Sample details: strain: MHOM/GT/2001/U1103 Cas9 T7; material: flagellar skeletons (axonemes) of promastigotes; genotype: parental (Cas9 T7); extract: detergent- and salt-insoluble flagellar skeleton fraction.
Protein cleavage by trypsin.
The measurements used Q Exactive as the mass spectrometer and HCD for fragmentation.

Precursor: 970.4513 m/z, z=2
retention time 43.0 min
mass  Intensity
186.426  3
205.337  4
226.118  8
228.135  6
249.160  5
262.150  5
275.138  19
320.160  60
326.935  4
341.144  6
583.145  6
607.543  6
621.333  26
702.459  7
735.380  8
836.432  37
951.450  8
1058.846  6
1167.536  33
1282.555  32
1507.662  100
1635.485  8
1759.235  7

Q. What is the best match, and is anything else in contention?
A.
- GVYIPQDSEDTNPYVSR	almost certain

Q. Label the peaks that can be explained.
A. 262.15 is y(2) | 621.33 is y(5) | 735.38 is y(6) | 836.43 is y(7) | 951.45 is y(8) | 1167.54 is y(10) | 1282.56 is y(11) | 1507.66 is y(13) | 320.16 is b(3) | 226.12 is internal PQ | 341.14 is internal PQD